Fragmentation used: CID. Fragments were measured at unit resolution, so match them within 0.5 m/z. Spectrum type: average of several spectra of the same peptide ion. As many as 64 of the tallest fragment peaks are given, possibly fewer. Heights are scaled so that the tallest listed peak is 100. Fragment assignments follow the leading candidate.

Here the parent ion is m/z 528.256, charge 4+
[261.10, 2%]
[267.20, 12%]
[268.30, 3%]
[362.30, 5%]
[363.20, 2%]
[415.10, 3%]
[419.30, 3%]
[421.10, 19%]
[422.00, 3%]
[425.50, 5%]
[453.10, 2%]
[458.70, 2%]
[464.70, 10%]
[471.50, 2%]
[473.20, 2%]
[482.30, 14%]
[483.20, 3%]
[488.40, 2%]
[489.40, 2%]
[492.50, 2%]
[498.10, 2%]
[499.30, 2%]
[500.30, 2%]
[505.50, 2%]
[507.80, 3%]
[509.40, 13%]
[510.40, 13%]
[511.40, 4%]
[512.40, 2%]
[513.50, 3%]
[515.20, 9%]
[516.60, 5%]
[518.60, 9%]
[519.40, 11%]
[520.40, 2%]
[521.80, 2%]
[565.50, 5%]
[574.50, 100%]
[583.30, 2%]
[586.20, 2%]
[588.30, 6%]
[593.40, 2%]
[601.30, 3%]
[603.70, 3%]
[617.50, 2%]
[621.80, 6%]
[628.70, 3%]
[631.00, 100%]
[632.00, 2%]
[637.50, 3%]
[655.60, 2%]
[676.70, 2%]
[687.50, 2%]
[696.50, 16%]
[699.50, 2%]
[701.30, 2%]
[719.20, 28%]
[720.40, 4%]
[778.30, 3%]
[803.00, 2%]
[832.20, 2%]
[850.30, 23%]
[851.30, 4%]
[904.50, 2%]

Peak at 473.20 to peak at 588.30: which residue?
Taking the difference yields 115.10, in agreement with aspartate (D), residue mass 115.03.

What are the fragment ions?
419.30 y3 +PFR, 574.50 y10++, 631.00 y11++ +I, 421.10 y11+++, 696.50 y12++ +M, 464.70 y12+++, 473.20 b4, 588.30 b5 +D, 719.20 b6 +M, 850.30 b7 +M, 482.30 b8++ +I, 803.00 b14++, 851.30 b7 M+1

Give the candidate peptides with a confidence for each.
C(cam)QALDMMISRPPGFSPFR (confidence 99%)

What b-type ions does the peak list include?
b4, b5, b6, b7, b8 and b14.

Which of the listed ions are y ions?
y3, y10, y11 and y12.